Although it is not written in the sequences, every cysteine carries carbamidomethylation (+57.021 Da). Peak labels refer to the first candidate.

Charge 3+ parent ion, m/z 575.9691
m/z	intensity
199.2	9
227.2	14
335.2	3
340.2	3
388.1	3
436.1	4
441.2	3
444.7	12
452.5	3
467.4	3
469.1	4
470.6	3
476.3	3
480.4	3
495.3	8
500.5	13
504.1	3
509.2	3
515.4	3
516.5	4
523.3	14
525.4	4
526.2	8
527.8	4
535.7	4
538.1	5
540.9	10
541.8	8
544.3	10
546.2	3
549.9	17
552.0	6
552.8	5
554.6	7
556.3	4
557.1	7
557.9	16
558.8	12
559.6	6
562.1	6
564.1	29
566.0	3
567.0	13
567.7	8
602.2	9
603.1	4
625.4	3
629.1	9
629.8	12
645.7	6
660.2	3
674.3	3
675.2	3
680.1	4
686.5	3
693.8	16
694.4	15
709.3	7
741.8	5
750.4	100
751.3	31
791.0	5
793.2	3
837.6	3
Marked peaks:
m/z 335.2: y2 +CR
m/z 436.1: y3 +T
m/z 523.3: y4 +S
m/z 709.3: y6 +GE
m/z 480.4: y8^2 +HL
m/z 544.3: y9^2 +Q
m/z 629.8: y11^2 +VA
m/z 693.8: y12^2 +E
m/z 750.4: y13^2 +L
m/z 227.2: b2 +LI
m/z 340.2: b3 +L
m/z 602.2: b11^2
m/z 199.2: a2
First choice: LILEVAQHLGESTCR
Probability: 0.99
Molecular formula: C73H124N22O24S
Calculated monoisotopic mass: 1724.8880 Da
Precursor mass error: -1.4 ppm
Intensity explained: 37%
Backbone bonds with an ion: 9 of 14
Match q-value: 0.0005
Order not fixed by the main ion series: V5-A6, H8-L9, G10-E11, C14-R15

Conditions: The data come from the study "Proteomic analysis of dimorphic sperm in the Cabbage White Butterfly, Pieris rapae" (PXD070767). Derived from Pieris rapae rapae. Sample conditions: health: wild-caught adult male. The proteins underwent trypsin digestion. Mass spectrometer: Orbitrap Fusion Lumos. Fragmentation method: CID. Fragment m/z values are accurate only to about 0.5.